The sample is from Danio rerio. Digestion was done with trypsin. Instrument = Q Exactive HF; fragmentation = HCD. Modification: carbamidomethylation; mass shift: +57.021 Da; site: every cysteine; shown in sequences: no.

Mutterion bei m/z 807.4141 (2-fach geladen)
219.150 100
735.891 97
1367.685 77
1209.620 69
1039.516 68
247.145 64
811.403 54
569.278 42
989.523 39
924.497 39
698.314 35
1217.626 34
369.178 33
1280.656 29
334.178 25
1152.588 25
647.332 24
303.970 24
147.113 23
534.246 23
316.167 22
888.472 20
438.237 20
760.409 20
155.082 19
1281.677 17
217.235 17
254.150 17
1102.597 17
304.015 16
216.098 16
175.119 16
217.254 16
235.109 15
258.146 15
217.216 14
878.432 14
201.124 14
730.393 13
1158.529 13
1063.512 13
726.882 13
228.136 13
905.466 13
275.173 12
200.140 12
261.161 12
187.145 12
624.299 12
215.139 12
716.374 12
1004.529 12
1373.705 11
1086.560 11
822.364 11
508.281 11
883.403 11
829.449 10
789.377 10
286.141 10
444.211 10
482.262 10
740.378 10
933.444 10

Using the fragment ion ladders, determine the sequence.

Precursor neutral mass is 1612.814 Da (m/z 807.4141, charge state 2+).

Start at 19.018 (water plus a proton) and follow the y series from the C-terminus:
y1 147.113: +128.095 = K
y2 275.173: +128.060 = Q
y3 438.237: +163.064 = Y
y4 569.278: +131.041 = M
y5 698.314: +129.036 = E
y6 811.403: +113.089 = L/I
y7 924.497: +113.094 = L/I
y8 1039.516: +115.019 = D
y9 1152.588: +113.072 = L/I
y10 1209.620: +57.032 = G
y11 1280.656: +71.036 = A
y12 1367.685: +87.029 = S
How far from the last y ion to MH+? 246.14 = tentatively F + V, order unknown

In the b series, reading runs from the N-terminus and begins at a proton (1.007):
b2 247.145: +246.138 = tentatively F + V, order unknown
b3 334.178: +87.033 = S

Result: {246.138}SAGLDLLEMYQK, incomplete where a mass is shown. Mass does not tell L from I, so L stands for either.

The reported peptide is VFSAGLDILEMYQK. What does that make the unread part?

246.138: VF, 246.137 by calculation
Whole peptide: calculated 1612.817 Da, measured 1612.814.

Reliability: confident
What each peak is: [(219.150, "a2"), (1367.685, "y12"), (1209.620, "y10"), (1039.516, "y8"), (247.145, "b2"), (811.403, "y6"), (569.278, "y4"), (924.497, "y7"), (698.314, "y5"), (1280.656, "y11"), (334.178, "b3"), (1152.588, "y9"), (147.113, "y1"), (316.167, "b3-H2O"), (438.237, "y3"), (216.098, "internal SAG"), (235.109, "internal FS"), (258.146, "y2-NH3"), (275.173, "y2"), (286.141, "internal GLD")]